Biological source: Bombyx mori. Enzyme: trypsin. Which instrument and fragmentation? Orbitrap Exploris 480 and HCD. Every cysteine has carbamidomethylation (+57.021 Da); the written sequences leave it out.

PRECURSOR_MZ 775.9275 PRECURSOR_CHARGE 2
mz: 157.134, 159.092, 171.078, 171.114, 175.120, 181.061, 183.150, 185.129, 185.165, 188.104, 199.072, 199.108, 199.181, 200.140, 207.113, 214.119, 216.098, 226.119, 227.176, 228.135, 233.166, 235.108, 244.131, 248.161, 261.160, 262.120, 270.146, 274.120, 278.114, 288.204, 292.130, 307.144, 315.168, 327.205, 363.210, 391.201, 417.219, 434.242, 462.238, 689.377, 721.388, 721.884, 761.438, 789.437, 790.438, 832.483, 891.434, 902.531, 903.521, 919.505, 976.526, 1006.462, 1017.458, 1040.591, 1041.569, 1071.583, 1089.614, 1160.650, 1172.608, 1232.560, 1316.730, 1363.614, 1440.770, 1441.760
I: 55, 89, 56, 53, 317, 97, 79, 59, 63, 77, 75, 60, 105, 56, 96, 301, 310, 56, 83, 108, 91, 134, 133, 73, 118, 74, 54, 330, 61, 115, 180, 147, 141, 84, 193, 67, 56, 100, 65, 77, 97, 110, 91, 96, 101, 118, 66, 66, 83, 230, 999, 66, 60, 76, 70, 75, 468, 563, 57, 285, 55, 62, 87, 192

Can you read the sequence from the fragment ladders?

The precursor is at m/z 775.9275, its charge is 2+, and its neutral mass is 1549.840 Da.

Start at 19.018 (water plus a proton) and follow the y series from the C-terminus:
y1 175.120: +156.102 = R
y2 288.204: +113.084 = L/I
y(n) 761.438: +473.234 = a gap that this step does not resolve
y(n) 832.483: +71.045 = A
y(n) 919.505: +87.022 = S
y(n) 976.526: +57.021 = G
y(n) 1089.614: +113.088 = L/I
y(n) 1160.650: +71.036 = A
y(n) 1316.730: +156.080 = maybe G + V; order not shown
From: last y ion; to: whole peptide (MH+); difference: 234.12 = maybe A + Y, or F + S, or H + P; order not shown

b ions in order from the N-terminus, measured from a proton (1.007):
b2 235.108: +234.101 = maybe A + Y, or F + S, or H + P; order not shown
b3 292.130: +57.022 = G
b4 391.201: +99.071 = V
b5 462.238: +71.037 = A

Sequence with mass gaps: [234.101]GVALGSA[473.234]LR. Read L as L or I.

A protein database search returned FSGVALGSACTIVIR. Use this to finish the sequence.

Gap 234.101 -> FS (234.100)
Gap 473.234 -> C[Carbamidomethyl]TIV (473.231)
Calculated mass 1549.829 Da; observed 1549.840 Da.

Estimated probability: 90%
Ions assigned: y(1) = 175.120; y(2) = 288.204; y(6) = 761.438; y(7) = 832.483; y(8) = 919.505; y(9) = 976.526; y(10) = 1089.614; y(11) = 1160.650; y(13) = 1316.730; b(2) = 235.108; b(3) = 292.130; b(4) = 391.201; b(5) = 462.238; b(3)-H2O = 274.120; a(2) = 207.113; a(5) = 434.242; int AL-CO = 157.134; int VA = 171.114; int AL = 185.129; int GSA = 216.098; int SGV-H2O = 226.119; int GVA = 228.135; int SGV = 244.131; int SGVA = 315.168